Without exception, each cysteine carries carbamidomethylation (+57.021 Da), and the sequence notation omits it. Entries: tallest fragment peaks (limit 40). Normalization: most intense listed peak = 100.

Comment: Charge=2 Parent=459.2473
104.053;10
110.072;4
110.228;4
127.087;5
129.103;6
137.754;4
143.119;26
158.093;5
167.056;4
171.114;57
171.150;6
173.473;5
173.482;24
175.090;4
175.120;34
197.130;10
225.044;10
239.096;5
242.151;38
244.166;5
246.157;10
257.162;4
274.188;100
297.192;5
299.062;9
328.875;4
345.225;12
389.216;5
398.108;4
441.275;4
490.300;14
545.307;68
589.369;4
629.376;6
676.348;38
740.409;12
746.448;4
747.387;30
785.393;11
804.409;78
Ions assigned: 104.053 = M immonium | 143.119 = a2 | 158.093 = y1-NH3 | 171.114 = b2 | 175.120 = y1 | 242.151 = b3 | 257.162 = y2-NH3 | 274.188 = y2 | 389.216 = y3 | 545.307 = y5 | 676.348 = y6 | 747.387 = y7 | 804.409 = y8
Peptide: LGAMGVDVR (confidence 99%)
Modifications: none
Calculated monoisotopic mass: 916.4800 Da
Error: +0.0 ppm
Intensity explained: 72%
Cleavages seen: 7 of 8
Organism: Nitratidesulfovibrio vulgaris

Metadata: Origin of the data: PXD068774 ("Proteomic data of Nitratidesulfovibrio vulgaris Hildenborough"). Sample organism: Nitratidesulfovibrio vulgaris str. Hildenborough. Cell pellets freeze-thaw lysed, deoxycholate, DTT/IAA, in-solution trypsin digestion, BSA spike, C18 ziptip desalting; nanoLC C18 120-min gradient, Orbitrap Fusion positive mode, CID MS2 in ion trap, label-free. The sample: strain: Hildenborough DSM 644; material: whole cell pellet; treatment: no sulfamethoxazole; dose: 0 µM; medium: hydrogen, acetate, sulfate; time: day 31, late stationary phase; extract: tryptic digest of crude extract. Proteins were cut into peptides with trypsin. Fragmentation was carried out by HCD, with Orbitrap Fusion as the instrument.